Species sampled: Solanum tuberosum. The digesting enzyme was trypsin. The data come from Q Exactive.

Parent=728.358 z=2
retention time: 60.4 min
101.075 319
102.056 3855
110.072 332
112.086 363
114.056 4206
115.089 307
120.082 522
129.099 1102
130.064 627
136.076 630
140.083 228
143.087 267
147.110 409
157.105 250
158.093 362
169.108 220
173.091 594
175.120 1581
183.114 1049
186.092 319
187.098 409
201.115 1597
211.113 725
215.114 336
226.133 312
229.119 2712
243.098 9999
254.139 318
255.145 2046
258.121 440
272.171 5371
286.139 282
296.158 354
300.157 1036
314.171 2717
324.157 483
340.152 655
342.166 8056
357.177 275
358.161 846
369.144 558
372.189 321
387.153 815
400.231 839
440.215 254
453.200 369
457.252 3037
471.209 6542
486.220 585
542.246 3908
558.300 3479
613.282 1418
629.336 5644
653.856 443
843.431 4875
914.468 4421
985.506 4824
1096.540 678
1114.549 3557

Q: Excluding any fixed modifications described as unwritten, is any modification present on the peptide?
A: Yes - acetylation on the N-terminus.

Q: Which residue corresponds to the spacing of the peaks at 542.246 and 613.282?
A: Gap: 71.036 | Match: alanine (A) | Residue mass: 71.037

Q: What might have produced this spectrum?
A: (+42.01)-AEVEAADVATGQPR
Probability: 99%

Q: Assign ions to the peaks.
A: [(243.098, "b2"), (342.166, "b3"), (471.209, "b4"), (629.336, "y6"), (272.171, "y2"), (843.431, "y8"), (985.506, "y10"), (914.468, "y9"), (114.056, "b1"), (542.246, "b5"), (102.056, "E immonium"), (1114.549, "y11"), (558.300, "y5"), (457.252, "y4"), (314.171, "a3"), (229.119, "EV internal"), (255.145, "y2-NH3"), (175.120, "y1"), (613.282, "b6"), (300.157, "VEA internal"), (358.161, "EVE internal"), (400.231, "y3"), (387.153, "EAAD internal"), (1096.540, "y11-H2O"), (340.152, "EVE-H2O internal"), (173.091, "AT internal"), (324.157, "b3-H2O"), (453.200, "b4-H2O"), (112.086, "R-NH3 immonium"), (158.093, "y1-NH3"), (286.139, "ADV internal"), (357.177, "AADV internal")]

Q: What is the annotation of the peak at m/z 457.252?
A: Assignment for m/z 457.252: y4, i.e. the last 4 residues (GQPR), charge 1+.

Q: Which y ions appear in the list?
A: y1, y2, y3, y4, y5, y6, y8, y9, y10 and y11.

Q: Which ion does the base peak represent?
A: That's b2 at m/z 243.098, in other words the first 2 residues (AE), charge 1+.